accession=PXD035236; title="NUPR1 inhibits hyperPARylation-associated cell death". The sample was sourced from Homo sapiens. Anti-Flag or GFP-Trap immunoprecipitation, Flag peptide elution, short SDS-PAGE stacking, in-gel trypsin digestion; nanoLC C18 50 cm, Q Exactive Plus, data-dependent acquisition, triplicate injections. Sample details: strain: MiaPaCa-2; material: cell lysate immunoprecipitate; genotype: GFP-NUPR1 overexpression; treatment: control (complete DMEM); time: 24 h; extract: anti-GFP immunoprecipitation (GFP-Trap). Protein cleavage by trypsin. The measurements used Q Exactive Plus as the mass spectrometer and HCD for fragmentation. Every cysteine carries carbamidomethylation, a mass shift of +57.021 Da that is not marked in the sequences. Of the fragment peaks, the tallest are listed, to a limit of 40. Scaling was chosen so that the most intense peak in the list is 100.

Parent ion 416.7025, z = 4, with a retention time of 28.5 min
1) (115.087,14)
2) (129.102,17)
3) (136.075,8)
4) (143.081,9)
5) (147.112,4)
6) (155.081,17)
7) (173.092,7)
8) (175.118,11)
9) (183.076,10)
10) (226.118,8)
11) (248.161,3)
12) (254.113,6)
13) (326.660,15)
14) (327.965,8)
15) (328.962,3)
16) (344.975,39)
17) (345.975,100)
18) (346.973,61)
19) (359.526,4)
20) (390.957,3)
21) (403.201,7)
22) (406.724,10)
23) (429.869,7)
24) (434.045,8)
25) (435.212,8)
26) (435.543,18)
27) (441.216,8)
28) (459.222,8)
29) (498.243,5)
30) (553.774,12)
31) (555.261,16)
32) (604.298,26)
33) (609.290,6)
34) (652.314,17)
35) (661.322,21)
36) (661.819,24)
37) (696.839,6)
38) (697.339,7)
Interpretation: EAAANTNRPSPGGHER (99%)
Modified residues: none; Elemental formula: C66H106N26O25; Monoisotopic mass: 1662.7822 Da; Mass error: -0.8 ppm; Explained intensity: 35%; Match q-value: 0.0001; Protein's organism: Homo sapiens
Peak annotations: y(1) 175.12 | y(3) 441.22 | y(4) 498.24 | y(5) 555.26 | y(6) 652.31 | y(6)^2 326.66 | y(10)^2 553.77 | y(11)^2 604.30 | y(11)^3 403.20 | y(12)^2 661.32 | y(13)^2 696.84 | b(2)-H2O 183.08 | b(3)-H2O 254.11 | a(2) 173.09 | y(12)^2 13C 661.82 | y(13)^2 13C 697.34